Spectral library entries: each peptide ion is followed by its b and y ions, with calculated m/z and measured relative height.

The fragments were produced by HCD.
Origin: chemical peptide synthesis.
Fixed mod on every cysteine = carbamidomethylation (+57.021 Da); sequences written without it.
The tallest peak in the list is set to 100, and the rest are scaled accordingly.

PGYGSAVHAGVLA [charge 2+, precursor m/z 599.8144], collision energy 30
[155.081, 100] [b(2)]
[203.139, 4] [y(2)]
[284.166, 2] [y(6)²⁺]
[318.145, 38] [b(3)]
[375.166, 17] [b(4)]
[385.185, 35] [b(8)²⁺]
[430.266, 4] [y(5)]
[462.198, 9] [b(5)]
[498.749, 13] [b(11)²⁺]
[533.235, 13] [b(6)]
[551.288, 5] [y(12)²⁺]
[555.291, 72] [b(12)²⁺]
[567.325, 48] [y(6)]
[632.304, 27] [b(7)]
[666.393, 6] [y(7)]
[737.430, 7] [y(8)]
[769.363, 29] [b(8)]
[824.462, 10] [y(9)]
[881.484, 36] [y(10)]
[1044.547, 26] [y(11)]
[1101.569, 50] [y(12)]

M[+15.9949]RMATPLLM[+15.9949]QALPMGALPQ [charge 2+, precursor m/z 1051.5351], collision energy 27
[147.076, 8] [y(1)]
[244.129, 100] [y(2)]
[357.213, 10] [y(3)]
[603.296, 2] [b(10)²⁺]
[607.269, 10] [b(5)]
[638.814, 10] [b(11)²⁺]
[695.356, 8] [b(12)²⁺]
[713.365, 22] [y(7)]
[743.883, 2] [b(13)²⁺]
[817.406, 5] [b(7)]
[826.449, 3] [y(8)]
[837.914, 5] [b(15)²⁺]
[873.432, 22] [b(16)²⁺]
[929.974, 12] [b(17)²⁺]
[930.490, 10] [b(8)]
[978.501, 2] [b(18)²⁺]
[1077.525, 3] [b(9)]
[1205.584, 1] [b(10)]
[1276.621, 4] [b(11)]
[1389.705, 39] [b(12)]
[1495.801, 2] [y(14)]
[1617.798, 3] [b(14)]
[1674.820, 1] [b(15)]
[1745.857, 5] [b(16)]
[1858.941, 28] [b(17)]

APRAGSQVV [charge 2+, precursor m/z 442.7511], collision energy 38
[118.086, 23] [y(1)]
[169.097, 1] [b(2)]
[217.155, 10] [y(2)]
[227.132, 1] [b(5)²⁺]
[270.648, 3] [b(6)²⁺]
[325.198, 6] [b(3)]
[396.235, 1] [b(4)]
[453.257, 8] [b(5)]
[540.289, 26] [b(6)]
[668.347, 100] [b(7)]
[767.416, 6] [b(8)]

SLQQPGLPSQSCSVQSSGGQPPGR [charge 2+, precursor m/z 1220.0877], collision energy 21
[426.246, 85] [y(4)]
[457.241, 15] [b(4)]
[724.399, 46] [b(7)]
[842.411, 8] [y(9)]
[970.470, 8] [y(10)]
[991.971, 100] [y(20)²⁺]
[1120.030, 15] [y(22)²⁺]
[1715.777, 38] [y(17)]

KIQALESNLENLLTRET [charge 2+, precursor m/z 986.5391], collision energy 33
[120.066, 19] [y(1)]
[242.186, 38] [b(2)]
[370.245, 62] [b(3)]
[405.209, 50] [y(3)]
[441.282, 50] [b(4)]
[506.257, 81] [y(4)]
[554.366, 69] [b(5)]
[619.341, 69] [y(5)]
[683.409, 44] [b(6)]
[732.425, 31] [y(6)]
[770.441, 12] [b(7)]
[784.438, 19] [b(14)²⁺]
[846.468, 69] [y(7)]
[865.950, 25] [y(15)²⁺]
[884.484, 12] [b(8)]
[922.492, 12] [y(16)²⁺]
[927.010, 31] [b(16)²⁺]
[975.511, 62] [y(8)]
[997.568, 25] [b(9)]
[1088.595, 38] [y(9)]
[1202.638, 38] [y(10)]
[1289.670, 100] [y(11)]
[1418.712, 62] [y(12)]
[1531.796, 31] [y(13)]
[1602.833, 25] [y(14)]

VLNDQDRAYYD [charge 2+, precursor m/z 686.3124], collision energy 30
[134.045, 7] [y(1)]
[213.160, 36] [b(2)]
[297.108, 50] [y(2)]
[327.203, 7] [b(3)]
[687.310, 8] [y(5)]
[802.337, 13] [y(6)]
[841.416, 7] [b(7)]
[912.453, 21] [b(8)]
[930.395, 18] [y(7)]
[1045.422, 28] [y(8)]
[1075.517, 59] [b(9)]
[1159.465, 100] [y(9)]
[1272.549, 10] [y(10)]